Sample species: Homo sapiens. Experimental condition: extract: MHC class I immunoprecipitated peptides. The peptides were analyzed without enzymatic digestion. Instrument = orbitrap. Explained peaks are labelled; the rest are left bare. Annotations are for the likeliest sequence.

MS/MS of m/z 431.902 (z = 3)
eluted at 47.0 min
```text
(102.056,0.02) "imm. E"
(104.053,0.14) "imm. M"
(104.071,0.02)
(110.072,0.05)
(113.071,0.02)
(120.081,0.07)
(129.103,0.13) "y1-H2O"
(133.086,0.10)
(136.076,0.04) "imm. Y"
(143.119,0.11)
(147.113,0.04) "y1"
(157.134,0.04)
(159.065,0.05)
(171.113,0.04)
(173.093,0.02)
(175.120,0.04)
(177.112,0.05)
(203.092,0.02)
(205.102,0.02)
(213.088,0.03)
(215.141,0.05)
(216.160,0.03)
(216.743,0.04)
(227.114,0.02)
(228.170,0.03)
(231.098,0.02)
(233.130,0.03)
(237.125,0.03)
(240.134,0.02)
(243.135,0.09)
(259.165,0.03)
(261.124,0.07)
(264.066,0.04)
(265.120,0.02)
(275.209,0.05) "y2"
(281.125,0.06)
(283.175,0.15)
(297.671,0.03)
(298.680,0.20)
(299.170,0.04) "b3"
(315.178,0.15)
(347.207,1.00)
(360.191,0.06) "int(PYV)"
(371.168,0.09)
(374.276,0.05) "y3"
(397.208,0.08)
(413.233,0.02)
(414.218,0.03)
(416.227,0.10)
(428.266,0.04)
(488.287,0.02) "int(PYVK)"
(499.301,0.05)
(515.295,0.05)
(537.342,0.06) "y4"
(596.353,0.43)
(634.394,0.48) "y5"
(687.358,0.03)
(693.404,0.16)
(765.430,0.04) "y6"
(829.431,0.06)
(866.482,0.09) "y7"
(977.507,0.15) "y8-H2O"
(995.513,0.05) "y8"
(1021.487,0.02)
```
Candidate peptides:
1) NAIETMPYVKK (firm, 99%)
Chemical formula: C58H96N14O17S | Calculated mass: 1292.6799 Da | Explained intensity: 27% | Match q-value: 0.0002 | Source protein: Ribonucleoside-diphosphate reductase subunit M2 B (RRM2B, Q7LG56) | Protein positions: 157-167 | Organism: Homo sapiens